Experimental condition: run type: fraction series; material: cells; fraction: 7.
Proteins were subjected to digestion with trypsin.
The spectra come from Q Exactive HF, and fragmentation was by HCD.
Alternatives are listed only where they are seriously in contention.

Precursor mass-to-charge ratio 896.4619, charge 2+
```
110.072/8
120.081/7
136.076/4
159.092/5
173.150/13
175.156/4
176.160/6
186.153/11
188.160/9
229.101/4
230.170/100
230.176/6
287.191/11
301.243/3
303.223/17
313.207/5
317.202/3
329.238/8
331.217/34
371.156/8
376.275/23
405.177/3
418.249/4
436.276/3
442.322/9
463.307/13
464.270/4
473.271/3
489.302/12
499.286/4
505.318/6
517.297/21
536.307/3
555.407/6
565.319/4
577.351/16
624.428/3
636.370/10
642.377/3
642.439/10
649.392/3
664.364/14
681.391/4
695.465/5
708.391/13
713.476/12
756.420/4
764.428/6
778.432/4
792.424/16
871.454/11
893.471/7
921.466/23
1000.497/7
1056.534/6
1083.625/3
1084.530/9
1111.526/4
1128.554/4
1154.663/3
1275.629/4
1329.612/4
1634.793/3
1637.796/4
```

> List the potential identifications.
[TMT6plex]-TWFQEYMNSK[TMT6plex] (prob. 99%)

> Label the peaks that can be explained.
230.170: cleaved tag, 331.217: b1, 376.275: y1, 921.466: b5, 517.297: b2, 303.223: a1, 577.351: y3, 792.424: b4, 664.364: b3, 463.307: y2, 708.391: y4, 489.302: a2, 871.454: y5, 636.370: a3, 1084.530: b6, 1000.497: y6, 120.081: imm F, 893.471: a5, 764.428: a4, 1056.534: a6, 159.092: imm W, 136.076: imm Y, 1275.629: y8, 1128.554: y7, 499.286: b2-H2O, 1329.612: b8, 1111.526: y7-NH3, 405.177: int(FQE)

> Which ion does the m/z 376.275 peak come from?
The annotation at m/z 376.275 is y1, which stands for the last residue (K), charge 1+.

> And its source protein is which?
Nuclear pore complex protein Nup93 (NUP93, Q8N1F7), residues 350 to 359.

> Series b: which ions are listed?
b1, b2, b3, b4, b5, b6 and b8.